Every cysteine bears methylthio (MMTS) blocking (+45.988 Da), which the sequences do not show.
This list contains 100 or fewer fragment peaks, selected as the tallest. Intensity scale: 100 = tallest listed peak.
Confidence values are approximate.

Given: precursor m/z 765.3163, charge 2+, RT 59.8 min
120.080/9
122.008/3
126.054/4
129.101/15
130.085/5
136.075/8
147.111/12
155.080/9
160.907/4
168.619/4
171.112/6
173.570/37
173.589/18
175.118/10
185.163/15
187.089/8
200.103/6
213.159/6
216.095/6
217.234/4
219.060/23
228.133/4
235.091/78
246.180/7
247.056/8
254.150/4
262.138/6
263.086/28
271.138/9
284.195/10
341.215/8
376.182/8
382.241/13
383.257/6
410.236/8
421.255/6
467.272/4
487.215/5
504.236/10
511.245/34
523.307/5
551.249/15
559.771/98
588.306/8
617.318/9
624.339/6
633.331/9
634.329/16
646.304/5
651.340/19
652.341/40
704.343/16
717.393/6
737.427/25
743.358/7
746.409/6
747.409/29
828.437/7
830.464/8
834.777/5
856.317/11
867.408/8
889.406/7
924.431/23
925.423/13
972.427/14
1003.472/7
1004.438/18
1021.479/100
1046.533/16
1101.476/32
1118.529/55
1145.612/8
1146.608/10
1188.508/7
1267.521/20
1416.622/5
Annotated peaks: 147.11 [y1], 262.14 [y2], 376.18 [y3], 504.24 [y4], 617.32 [y5], 704.34 [y6], 867.41 [y7], 924.43 [y8], 1021.48 [y9], 511.25 [y9++], 1118.53 [y10], 559.77 [y10++], 1267.52 [y11], 263.09 [b2], 129.10 [y1-H2O], 130.09 [y1-NH3], 487.22 [y4-NH3], 1003.47 [y9-H2O], 551.25 [y10-NH3++], 122.01 [a1], 235.09 [a2], 155.08 [PG internal], 219.06 [CP-CO internal], 247.06 [CP internal], 136.08 [Imm-Y]
Plausible peptides:
1. CICPPGYSLQNDK (99%)
PTMs: only the fixed ones | Elemental formula: C63H100N16O20S4 | Precursor error: -0.1 ppm | Share of listed intensity explained: 52% | Bond coverage: 11 of 12 | Taxon: Mus musculus

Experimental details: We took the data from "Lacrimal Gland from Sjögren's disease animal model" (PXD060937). Material from Mus musculus was analysed. Lacrimal glands lysed in 8 M urea buffer, sonicated; 200 µg protein digested with trypsin/Lys-C on S-Trap; nanoLC (C18, 120 min gradient) on Orbitrap Fusion, DDA top-20 HCD, label-free quantitation. Experimental condition: material: lacrimal gland; strain: NOR/LtJ (NOD-derived); health: Sjögren's disease model (dry eye); time: 38 weeks of age; extract: urea lysate, S-Trap tryptic digest. The proteins had been digested by trypsin. Fragmentation was carried out by HCD, with Orbitrap Fusion ETD as the instrument.